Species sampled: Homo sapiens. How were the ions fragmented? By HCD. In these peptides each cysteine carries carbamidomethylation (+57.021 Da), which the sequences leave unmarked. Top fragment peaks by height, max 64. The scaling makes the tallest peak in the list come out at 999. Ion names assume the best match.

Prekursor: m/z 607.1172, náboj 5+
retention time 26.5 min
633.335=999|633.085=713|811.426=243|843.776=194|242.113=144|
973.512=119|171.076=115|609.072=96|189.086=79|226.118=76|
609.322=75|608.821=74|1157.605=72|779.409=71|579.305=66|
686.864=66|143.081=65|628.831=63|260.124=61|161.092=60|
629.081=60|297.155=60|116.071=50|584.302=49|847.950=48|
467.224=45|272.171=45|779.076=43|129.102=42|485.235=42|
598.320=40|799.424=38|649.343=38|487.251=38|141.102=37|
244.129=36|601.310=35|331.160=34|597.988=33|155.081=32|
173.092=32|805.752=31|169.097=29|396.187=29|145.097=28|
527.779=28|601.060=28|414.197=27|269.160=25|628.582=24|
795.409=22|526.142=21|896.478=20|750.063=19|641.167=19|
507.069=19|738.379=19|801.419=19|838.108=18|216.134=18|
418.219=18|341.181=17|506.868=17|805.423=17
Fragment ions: 129.102 is y1-H2O, 161.092 is a2, 171.076 is b2-H2O, 189.086 is b2, 226.118 is int TAA-H2O, 242.113 is b3-H2O, 244.129 is int TAA, 260.124 is b3, 331.160 is b4, 341.181 is int ATAP, 414.197 is b5-H2O, 485.235 is b6-H2O, 487.251 is int PSSSK, 579.305 is y10^2, 584.302 is int PPSSSK, 597.988 is y16^3, 598.320 is y16^3 iso1, 649.343 is y18^3, 686.864 is y12^2, 750.063 is y21^3, 779.076 is y22^3, 779.409 is y22^3 iso1, 799.424 is y14^2, 811.426 is y23^3, 843.776 is y24^3, 847.950 is y15^2, 896.478 is y16^2, 973.512 is y18^2, 1157.605 is y10
Peptide call: STAATAPPSSSKPGPPPQSKPNSSFRPPQK
Reliability: 90%
Mass error: -0.9 ppm
Species: Homo sapiens
Stretches of unproven order: S1-T2, T5-A6, S10-K12, P13-G14, P17-Q18, S19-K20, P21-K30